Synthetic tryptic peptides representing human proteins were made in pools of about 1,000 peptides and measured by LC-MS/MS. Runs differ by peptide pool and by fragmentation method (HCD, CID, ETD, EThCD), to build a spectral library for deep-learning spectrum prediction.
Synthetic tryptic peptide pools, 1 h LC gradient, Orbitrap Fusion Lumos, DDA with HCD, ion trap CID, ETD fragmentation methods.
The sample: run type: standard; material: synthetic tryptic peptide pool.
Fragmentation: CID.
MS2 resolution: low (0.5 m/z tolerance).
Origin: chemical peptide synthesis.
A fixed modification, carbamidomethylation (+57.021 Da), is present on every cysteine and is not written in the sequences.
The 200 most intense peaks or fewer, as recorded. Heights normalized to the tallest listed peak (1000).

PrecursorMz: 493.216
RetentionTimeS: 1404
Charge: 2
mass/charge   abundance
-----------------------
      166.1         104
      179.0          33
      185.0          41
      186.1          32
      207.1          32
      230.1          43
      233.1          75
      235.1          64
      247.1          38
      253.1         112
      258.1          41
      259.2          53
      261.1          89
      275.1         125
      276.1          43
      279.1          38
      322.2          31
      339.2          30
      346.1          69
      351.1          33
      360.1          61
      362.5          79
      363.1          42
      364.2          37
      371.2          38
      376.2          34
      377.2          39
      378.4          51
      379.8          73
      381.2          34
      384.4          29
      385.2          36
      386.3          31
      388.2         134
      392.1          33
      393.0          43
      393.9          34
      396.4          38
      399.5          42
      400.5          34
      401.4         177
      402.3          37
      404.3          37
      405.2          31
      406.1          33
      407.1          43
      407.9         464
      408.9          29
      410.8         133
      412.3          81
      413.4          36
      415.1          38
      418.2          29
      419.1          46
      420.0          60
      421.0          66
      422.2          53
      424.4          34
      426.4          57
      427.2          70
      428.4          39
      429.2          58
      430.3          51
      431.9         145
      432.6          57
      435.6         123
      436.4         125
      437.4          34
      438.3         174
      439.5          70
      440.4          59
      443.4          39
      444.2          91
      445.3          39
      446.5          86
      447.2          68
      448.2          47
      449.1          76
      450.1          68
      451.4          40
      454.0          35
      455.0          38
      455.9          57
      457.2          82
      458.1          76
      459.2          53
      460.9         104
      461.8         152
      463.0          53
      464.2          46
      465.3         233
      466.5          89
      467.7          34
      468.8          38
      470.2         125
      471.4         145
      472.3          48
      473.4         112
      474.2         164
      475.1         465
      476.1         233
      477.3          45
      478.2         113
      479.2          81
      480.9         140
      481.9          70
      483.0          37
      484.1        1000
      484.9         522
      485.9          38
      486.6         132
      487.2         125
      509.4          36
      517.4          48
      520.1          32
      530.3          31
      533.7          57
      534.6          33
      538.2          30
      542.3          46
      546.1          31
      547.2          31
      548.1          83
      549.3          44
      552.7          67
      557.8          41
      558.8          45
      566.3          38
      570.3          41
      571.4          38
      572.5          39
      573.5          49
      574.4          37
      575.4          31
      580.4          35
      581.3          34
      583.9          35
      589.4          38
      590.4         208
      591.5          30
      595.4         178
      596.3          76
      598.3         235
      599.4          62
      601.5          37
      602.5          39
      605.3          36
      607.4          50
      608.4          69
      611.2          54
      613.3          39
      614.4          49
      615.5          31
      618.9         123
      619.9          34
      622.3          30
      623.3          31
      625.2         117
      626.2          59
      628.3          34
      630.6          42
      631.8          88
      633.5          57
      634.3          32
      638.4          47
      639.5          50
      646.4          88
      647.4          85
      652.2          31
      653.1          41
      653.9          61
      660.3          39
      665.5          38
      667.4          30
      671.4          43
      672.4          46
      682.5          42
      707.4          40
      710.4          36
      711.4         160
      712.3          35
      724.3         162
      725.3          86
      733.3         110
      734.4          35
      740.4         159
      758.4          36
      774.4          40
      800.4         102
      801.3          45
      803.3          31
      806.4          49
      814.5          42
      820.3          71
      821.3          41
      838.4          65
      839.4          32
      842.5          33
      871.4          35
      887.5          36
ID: CNLCGKSF (low, 50%); CNICGKSF (low, 50%)
Precursor neutral mass: 984.417 Da
Interpreted peaks, taking the likeliest candidate:
166.1	y1
247.1	a2
253.1	y2
258.1	b2-NH3
275.1	b2
388.2	b3
438.3	y4
439.5	y4 13C
484.1	precursor-H2O++
598.3	y5
599.4	y5 13C
711.4	y6
712.3	y6 13C
733.3	b6
734.4	b6 13C
820.3	b7
821.3	b7 13C